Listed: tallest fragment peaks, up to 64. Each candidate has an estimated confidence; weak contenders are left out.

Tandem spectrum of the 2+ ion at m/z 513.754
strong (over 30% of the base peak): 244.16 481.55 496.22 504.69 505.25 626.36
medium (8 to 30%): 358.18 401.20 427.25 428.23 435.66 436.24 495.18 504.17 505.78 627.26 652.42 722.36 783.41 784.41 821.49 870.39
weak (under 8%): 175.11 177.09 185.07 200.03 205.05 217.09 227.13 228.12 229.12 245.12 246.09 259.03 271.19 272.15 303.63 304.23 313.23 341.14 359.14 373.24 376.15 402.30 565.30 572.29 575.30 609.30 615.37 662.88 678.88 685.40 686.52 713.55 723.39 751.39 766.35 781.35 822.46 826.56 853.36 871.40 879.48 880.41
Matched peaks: 504.69: p-H2O++ | 244.16: y2 | 626.36: y6 | 401.20: b4 | 783.41: b8 | 495.18: y5-NH3 | 784.41: b8 isotope | 870.39: y8 | 358.18: y3 | 627.26: y6 isotope | 572.29: b6 | 402.30: b4 isotope | 609.30: y6-NH3 | 373.24: a4 | 766.35: b8-NH3 | 853.36: y8-NH3 | 341.14: y3-NH3 | 227.13: y2-NH3 | 871.40: y8 isotope
Top candidate: GVPFNGPNPQ
Assignment confidence: confident, 99%
Matched intensity: 36% | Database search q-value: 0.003 | Species: Saccharomyces cerevisiae | Observed mass: 1025.493 Da

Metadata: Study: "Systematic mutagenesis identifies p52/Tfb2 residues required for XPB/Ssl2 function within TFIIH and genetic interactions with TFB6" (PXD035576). Derived from Saccharomyces cerevisiae. Rad3-protein A IgG-Dynabead pull-down from whole-cell extract, TEV elution, S-Trap trypsin digestion; Easy nLC1000 C18 nano-LC, 60 min gradient; Orbitrap Eclipse DDA with ion-trap CID MS2; MaxQuant label-free iBAQ. Protein digestion was performed with trypsin. Mass spectrometer used: Orbitrap Eclipse. Expect fragment mass errors of up to 0.5 m/z.